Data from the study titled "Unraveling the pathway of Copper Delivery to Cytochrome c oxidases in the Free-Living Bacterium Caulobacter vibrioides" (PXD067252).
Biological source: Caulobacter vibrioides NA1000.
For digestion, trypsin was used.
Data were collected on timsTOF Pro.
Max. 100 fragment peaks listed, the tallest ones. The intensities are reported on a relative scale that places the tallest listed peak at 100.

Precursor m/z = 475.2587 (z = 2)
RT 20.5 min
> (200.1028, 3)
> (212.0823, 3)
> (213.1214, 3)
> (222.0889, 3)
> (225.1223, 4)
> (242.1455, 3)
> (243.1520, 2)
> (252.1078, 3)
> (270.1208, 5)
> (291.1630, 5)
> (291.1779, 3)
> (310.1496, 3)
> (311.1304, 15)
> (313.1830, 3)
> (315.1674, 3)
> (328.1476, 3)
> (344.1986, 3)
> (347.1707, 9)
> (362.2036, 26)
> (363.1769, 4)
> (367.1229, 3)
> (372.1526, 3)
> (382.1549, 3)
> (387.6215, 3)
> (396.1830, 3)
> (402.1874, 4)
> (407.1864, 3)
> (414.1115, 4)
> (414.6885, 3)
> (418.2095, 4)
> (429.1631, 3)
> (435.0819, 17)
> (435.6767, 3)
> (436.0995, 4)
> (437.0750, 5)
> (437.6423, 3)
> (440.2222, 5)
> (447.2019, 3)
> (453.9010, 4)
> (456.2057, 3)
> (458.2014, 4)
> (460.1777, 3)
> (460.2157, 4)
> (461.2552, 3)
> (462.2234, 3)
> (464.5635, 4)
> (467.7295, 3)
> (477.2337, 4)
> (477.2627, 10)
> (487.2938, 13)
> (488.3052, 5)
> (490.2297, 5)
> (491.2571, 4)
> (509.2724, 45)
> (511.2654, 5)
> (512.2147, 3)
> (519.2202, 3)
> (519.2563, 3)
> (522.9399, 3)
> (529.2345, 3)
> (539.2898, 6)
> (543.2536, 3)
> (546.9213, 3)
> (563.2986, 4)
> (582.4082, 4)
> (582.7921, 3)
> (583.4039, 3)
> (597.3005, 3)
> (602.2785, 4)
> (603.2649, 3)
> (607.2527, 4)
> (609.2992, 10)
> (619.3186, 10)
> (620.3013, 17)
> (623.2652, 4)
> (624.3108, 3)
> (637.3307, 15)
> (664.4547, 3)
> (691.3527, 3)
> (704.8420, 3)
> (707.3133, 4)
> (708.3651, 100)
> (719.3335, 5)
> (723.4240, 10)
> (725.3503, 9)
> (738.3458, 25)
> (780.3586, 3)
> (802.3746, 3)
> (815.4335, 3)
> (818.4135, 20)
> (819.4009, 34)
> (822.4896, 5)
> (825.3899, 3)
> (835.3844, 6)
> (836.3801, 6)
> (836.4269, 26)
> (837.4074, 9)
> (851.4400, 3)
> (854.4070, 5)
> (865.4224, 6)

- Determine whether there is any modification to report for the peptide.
  None to report.

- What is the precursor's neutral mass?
  First m/z − 1.00728, then × 2: 948.503 Da.

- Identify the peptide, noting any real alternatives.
  LQAQFASGK [99%]

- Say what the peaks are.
  291.1630 [y3], 362.2036 [y4], 509.2724 [y5], 637.3307 [y6], 708.3651 [y7], 836.4269 [y8], 242.1455 [b2], 313.1830 [b3], 344.1986 [y4-H2O], 491.2571 [y5-H2O], 619.3186 [y6-H2O], 620.3013 [y6-NH3], 818.4135 [y8-H2O], 819.4009 [y8-NH3], 225.1223 [b2-NH3], 200.1028 [QA internal], 347.1707 [AQF internal], 418.2095 [AQFA internal]

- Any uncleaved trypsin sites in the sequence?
  No missed sites.

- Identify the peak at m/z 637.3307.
  Ion y6 is the peak at m/z 637.3307: the last 6 residues (QFASGK), charge 1+.

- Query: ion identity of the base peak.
  m/z 708.3651 = y7; the last 7 residues (AQFASGK), charge 1+.